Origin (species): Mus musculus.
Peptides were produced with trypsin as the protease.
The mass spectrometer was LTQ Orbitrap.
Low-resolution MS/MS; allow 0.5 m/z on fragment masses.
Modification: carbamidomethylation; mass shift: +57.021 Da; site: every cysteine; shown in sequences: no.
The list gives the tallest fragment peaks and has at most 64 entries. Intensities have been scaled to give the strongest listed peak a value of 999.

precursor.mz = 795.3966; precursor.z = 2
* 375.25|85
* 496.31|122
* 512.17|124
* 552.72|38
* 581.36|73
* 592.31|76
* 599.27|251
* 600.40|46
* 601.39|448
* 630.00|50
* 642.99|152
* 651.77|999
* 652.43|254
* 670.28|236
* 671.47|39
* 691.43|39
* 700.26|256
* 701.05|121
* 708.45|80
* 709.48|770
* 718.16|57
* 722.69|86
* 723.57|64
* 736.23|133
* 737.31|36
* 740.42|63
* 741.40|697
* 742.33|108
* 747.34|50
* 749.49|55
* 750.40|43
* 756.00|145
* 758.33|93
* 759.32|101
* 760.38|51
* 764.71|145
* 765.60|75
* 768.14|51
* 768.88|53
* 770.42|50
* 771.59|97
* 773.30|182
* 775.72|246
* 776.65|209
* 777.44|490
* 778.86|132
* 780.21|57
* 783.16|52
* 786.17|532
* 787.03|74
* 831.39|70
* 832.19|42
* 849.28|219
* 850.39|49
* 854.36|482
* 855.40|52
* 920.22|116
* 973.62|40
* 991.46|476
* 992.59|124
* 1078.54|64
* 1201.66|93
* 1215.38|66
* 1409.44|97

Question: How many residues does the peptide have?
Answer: Residues: 15.

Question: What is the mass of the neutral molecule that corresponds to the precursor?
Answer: First m/z − 1.00728, then × 2: 1588.779 Da.

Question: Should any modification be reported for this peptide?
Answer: Yes, a heavy SILAC label on R15.

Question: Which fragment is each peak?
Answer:
375.25	y(3) +GHR[Label:13C(6)]
512.17	y(4) +H
670.28	y(6) +AS
741.40	y(7) +A
854.36	y(8) +L
991.46	y(9) +H
552.72	y(10)++ +L
1201.66	y(11) +P
601.39	y(11)++
651.77	y(12)++ +T
709.48	y(13)++ +D
736.23	b(7)
849.28	b(8) +L
1078.54	b(11) +AAS
1215.38	b(12) +H
1409.44	b(14) +GH
592.31	y(11)-H2O++
642.99	y(12)-H2O++
700.26	y(13)-H2O++
718.16	b(7)-H2O
831.39	b(8)-H2O
496.31	y(9)++ or b(10)++
599.27	y(5) or b(6)
786.17	p-H2O++
671.47	y(6) iso1
737.31	b(7) iso1
742.33	y(7) iso1
850.39	b(8) iso1
855.40	y(8) iso1
992.59	y(9) iso1

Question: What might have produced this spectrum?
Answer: GDDTPLHLAASHGHR[Label:13C(6)] 0.99

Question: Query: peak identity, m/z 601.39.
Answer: m/z 601.39 is due to y(11)++, that is, the last 11 residues (PLHLAASHGHR), charge 2+.

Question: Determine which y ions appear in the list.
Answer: y3, y4, y6, y7, y8, y9, y10, y11, y12 and y13.

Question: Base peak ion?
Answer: m/z 651.77 is y(12)++: the last 12 residues (TPLHLAASHGHR), charge 2+.

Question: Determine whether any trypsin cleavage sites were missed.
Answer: None present.